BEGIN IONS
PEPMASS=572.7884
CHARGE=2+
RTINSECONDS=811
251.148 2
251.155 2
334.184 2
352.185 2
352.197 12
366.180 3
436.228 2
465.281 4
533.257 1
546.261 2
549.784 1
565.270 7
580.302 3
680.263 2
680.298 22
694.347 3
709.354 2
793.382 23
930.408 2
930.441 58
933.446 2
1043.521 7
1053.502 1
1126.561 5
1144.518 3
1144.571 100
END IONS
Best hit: TLHLDEGGFR
Confidence in the match: 99%
Calculated monoisotopic mass: 1143.5673 Da; Intensity explained: 89%; Bonds covered: 6 of 9; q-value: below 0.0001; Protein match: Histidine triad (HIT) protein (Amuc_0268, B2UMG2); Protein's organism: Akkermansia muciniphila; Measured neutral mass: 1143.562 Da; Order not fixed by the main ion series: G7-R10
Fragment matches:
LH internal	251.148
b3-H2O	334.184
b3	352.197
y4	436.228
b4	465.281
y5	565.270
b5	580.302
y6	680.298
b6	709.354
y7	793.382
y8	930.441
y9	1043.521
precursor	1144.571

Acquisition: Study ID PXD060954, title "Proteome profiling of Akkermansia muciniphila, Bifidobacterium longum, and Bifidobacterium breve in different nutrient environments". Biological source: Akkermansia muciniphila ATCC BAA-835. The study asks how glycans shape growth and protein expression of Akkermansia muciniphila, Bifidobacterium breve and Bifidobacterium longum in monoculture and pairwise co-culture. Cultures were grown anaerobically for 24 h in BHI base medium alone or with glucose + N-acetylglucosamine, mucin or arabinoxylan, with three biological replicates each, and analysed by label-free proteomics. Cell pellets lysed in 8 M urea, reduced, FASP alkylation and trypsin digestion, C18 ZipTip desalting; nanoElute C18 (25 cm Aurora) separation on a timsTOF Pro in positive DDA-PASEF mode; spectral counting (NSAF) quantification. The protease used was trypsin. Spectra were acquired on timsTOF Pro.